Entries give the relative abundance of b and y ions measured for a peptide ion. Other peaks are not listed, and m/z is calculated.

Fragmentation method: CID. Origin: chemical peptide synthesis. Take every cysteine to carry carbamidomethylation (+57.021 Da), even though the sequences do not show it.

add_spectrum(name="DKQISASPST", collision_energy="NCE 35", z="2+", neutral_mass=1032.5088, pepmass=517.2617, mzs=[207.098,244.129,304.150,322.174,372.188,391.182,414.217,457.733,462.219,485.272,549.251,572.304,643.341,662.336,730.373,790.394,827.426,914.458,918.489], intensities=[20,22,331,9,32,919,26,77,92,601,540,126,999,60,356,56,9,66,1], annotation=["y2","b2","y3","b6 2+","b3","y4","b8 2+","b9 2+","y5","b4","y6","b5","b6","y7","b7","y8","b8","b9","y9"])

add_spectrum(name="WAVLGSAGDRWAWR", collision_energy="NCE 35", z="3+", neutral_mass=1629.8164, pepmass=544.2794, mzs=[175.119,181.103,216.621,258.124,309.661,357.192,361.198,387.712,432.235,445.225,470.276,473.736,507.262,509.254,527.298,552.770,581.281,600.301,614.330,618.315,635.820,637.823,687.357,722.876,728.860,742.388,774.416,857.415,889.443,946.464,1013.516,1017.501,1104.533,1199.596,1270.633,1274.639], intensities=[3,1,2,161,1,114,4,30,10,8,53,30,19,54,25,24,241,4,4,9,5,663,999,251,9,5,7,1,1,1,1,1,1,1,1,1], annotation=["y1","y2 2+","y3 2+","b2","y4 2+","b3","y2","y5 2+","y3","y6 2+","b4","y7 2+","b10 2+","y8 2+","b5","y9 2+","y10 2+","b11 2+","b6","y4","b12 2+","y11 2+","y12 2+","y13 2+","b13 2+","b8","y5","b9","y6","y7","b10","y8","y9","b11","b12","y11"])

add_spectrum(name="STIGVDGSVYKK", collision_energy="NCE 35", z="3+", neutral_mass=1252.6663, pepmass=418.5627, mzs=[138.108,147.113,189.087,219.639,269.173,275.208,302.171,312.689,341.200,359.193,398.714,438.271,448.248,458.261,476.759,533.301,537.340,554.288,573.288,583.824,624.372,630.309,681.393,717.341,796.420,816.410,895.488,952.510,979.473], intensities=[1,8,91,2,6,3,8,8,88,4,20,22,17,4,290,999,18,14,3,17,2,1,14,1,3,1,1,1,1], annotation=["y2 2+","y1","b2","y3 2+","y4 2+","y2","b3","y5 2+","y6 2+","b4","y7 2+","y3","y8 2+","b5","y9 2+","y10 2+","y4","b11 2+","b6","y11 2+","y5","b7","y6","b8","y7","b9","y8","y9","b10"])

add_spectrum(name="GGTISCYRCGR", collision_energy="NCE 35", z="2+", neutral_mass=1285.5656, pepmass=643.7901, mzs=[216.098,232.140,329.182,356.171,392.171,416.214,436.187,448.208,479.703,528.224,536.245,548.272,556.734,576.245,586.769,615.279,711.336,739.308,871.366,895.409,958.398,1055.440,1071.482,1112.461], intensities=[387,177,122,209,999,117,320,27,672,146,611,348,300,244,753,398,317,103,144,794,404,486,39,693], annotation=["b3","y2","b4","y5 2+","y3","b5","y6 2+","b8 2+","y7 2+","b9 2+","y8 2+","y4","b10 2+","b6","y9 2+","y10 2+","y5","b7","y6","b8","y7","b9","y8","b10"])

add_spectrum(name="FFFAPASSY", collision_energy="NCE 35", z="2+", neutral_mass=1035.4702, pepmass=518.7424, mzs=[182.081,269.113,295.144,356.145,427.182,442.213,513.250,524.235,595.272,610.302,681.340,742.341,768.372,855.404,889.409], intensities=[619,512,443,245,539,999,36,503,333,123,228,175,608,845,4], annotation=["y1","y2","b2","y3","y4","b3","b4","y5","y6","b5","b6","y7","b7","b8","y8"])

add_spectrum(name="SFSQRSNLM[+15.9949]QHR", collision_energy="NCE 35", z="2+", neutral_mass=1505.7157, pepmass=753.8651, mzs=[235.108,312.178,322.140,407.703,440.236,450.198,529.270,534.251,587.272,593.299,606.299,666.809,693.331,700.356,710.349,807.374,814.399,901.431,920.458,1057.532,1067.494,1185.591,1195.552,1272.623,1332.611], intensities=[26,108,16,6,132,33,22,21,72,41,196,86,436,336,226,125,63,225,104,3,104,11,137,3,999], annotation=["b2","y2","b3","y6 2+","y3","b4","y8 2+","b9 2+","y4","y9 2+","b5","b11 2+","b6","y5","y11 2+","b7","y6","y7","b8","y8","b9","y9","b10","y10","b11"])

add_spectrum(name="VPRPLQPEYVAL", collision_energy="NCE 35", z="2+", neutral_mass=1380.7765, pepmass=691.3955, mzs=[203.139,302.207,346.216,353.230,394.742,450.282,459.264,465.271,540.795,563.366,590.330,593.335,594.313,625.848,641.861,788.478,819.425,917.520,1029.562,1080.584,1179.652,1185.663,1250.689,1282.715], intensities=[15,24,4,43,2,2,15,22,410,56,855,20,2,999,18,5,24,64,30,122,113,3,12,1], annotation=["y2","y3","b6 2+","b3","b7 2+","b4","b8 2+","y4","b9 2+","b5","b10 2+","y10 2+","y5","b11 2+","y11 2+","b7","y7","b8","y9","b9","b10","y10","b11","y11"])

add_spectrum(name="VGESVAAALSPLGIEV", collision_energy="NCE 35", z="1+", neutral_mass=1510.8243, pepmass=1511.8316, mzs=[614.314,627.371,685.352,714.403,798.436,827.487,885.468,898.524,969.562,982.520,1040.599,1095.604,1139.667,1152.626,1226.699,1265.710,1355.742,1394.753], intensities=[10,305,53,386,179,107,270,143,117,44,116,182,31,255,20,999,13,526], annotation=["b7","y6","b8","y7","b9","y8","b10","y9","y10","b11","y11","b12","y12","b13","y13","b14","y14","b15"])

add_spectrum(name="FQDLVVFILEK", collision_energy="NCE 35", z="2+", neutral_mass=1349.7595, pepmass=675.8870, mzs=[276.134,276.155,325.200,389.239,391.161,424.268,502.324,504.245,538.324,602.353,603.314,649.392,702.382,748.460,847.529,849.451,960.613,962.535,1075.619,1075.640,1203.698,1204.661], intensities=[266,266,2,110,210,2,113,150,23,53,211,317,102,672,473,71,190,84,999,999,10,44], annotation=["b2","y2","y5 2+","y3","b3","y7 2+","y4","b4","y9 2+","y10 2+","b5","y5","b6","y6","y7","b7","y8","b8","b9","y9","y10","b10"])